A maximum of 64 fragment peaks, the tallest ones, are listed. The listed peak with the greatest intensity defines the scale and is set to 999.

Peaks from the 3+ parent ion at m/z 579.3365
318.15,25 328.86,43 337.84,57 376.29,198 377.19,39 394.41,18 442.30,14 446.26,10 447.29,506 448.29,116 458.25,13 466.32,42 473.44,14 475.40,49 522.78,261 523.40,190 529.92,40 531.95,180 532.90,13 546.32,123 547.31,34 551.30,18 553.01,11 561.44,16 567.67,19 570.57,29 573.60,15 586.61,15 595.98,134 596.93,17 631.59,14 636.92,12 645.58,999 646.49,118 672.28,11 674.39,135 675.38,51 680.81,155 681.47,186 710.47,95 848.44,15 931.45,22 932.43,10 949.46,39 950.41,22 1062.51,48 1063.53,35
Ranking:
  [TMT6plex]-EVGADFTIQVAK[TMT6plex], probability 99%
PTMs: a TMT 6/10/11-plex tag on the N-terminus and a TMT 6/10/11-plex tag on K12; Error: -2.6 ppm; Backbone bonds with an ion: 6 of 11; Measured neutral mass: 1734.988 Da
Peak annotations:
337.84: y4(2+)
376.29: y1
377.19: y1+i
447.29: y2
448.29: y2+i
466.32: b7-H2O(2+)
475.40: b7(2+)
522.78: b8-H2O(2+)
531.95: b8(2+)
546.32: y3
547.31: y3+i
595.98: b9(2+)
645.58: b10(2+)
674.39: y4
675.38: y4+i
848.44: b6
931.45: b7-H2O
932.43: b7-H2O+i
949.46: b7
950.41: b7+i
1062.51: b8
1063.53: b8+i

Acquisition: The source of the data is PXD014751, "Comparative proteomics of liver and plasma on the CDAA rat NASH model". Sample species: Rattus norvegicus. Digestion protease: trypsin. MS/MS on Orbitrap Fusion Lumos, fragmentation by CID. Fragment m/z values are accurate only to about 0.5.